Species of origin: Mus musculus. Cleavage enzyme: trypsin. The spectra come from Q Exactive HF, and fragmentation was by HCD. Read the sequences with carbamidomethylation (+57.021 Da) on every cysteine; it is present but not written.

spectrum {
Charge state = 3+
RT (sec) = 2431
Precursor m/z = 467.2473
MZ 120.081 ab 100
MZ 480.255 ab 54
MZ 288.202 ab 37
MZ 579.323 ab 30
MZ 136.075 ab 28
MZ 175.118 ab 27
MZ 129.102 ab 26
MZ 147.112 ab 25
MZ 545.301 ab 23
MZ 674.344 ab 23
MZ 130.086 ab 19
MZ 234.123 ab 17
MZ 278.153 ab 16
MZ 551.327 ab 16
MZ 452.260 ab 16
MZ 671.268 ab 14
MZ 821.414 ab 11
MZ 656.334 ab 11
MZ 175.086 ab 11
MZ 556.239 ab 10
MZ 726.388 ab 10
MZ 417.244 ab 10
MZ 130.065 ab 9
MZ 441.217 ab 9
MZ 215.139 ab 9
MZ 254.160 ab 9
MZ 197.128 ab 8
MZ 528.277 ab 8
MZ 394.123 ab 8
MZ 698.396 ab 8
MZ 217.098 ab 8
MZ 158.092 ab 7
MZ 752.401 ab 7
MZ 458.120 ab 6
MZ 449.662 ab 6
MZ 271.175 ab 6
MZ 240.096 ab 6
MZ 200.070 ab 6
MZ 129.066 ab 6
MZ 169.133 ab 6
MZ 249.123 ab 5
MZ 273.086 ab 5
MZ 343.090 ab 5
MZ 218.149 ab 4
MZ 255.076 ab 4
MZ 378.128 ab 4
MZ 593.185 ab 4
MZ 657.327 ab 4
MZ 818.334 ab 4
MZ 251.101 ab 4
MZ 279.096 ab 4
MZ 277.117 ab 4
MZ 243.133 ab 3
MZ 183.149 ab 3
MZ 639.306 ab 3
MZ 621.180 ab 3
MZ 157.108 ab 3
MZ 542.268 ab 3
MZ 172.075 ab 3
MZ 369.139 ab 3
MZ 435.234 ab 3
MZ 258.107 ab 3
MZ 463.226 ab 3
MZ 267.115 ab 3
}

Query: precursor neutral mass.
Taking the proton mass 1.00728 off the m/z and then multiplying by 3 gives 1398.720 Da.

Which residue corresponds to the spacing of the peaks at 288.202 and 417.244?
Gap of 129.042 observed, consistent with residue mass 129.043 for glutamate (E).

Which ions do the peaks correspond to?
y1: 175.118
y2: 288.202
y3: 417.244
y4: 545.301
y5: 674.344
y6: 821.414
b2: 254.160
b4: 480.255
b5: 579.323
b6: 726.388
y1-H2O: 157.108
y1-NH3: 158.092
y2-NH3: 271.175
y4-NH3: 528.277
y5-H2O: 656.334
b4-NH3: 463.226
a4: 452.260
a5: 551.327
a6: 698.396
EI-CO internal: 215.139
EQ-H2O internal: 240.096
EI internal: 243.133
FE-CO internal: 249.123
EQ internal: 258.107
FE internal: 277.117
F immonium: 120.081

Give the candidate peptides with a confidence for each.
RPPEVFEQEIR (near certain)
Probable second peptide in the scan: NFDDYMK/2 at m/z 466.69, with y1 147.112, y2 278.153, y3 441.217, y4 556.239, y5 671.268, y6 818.334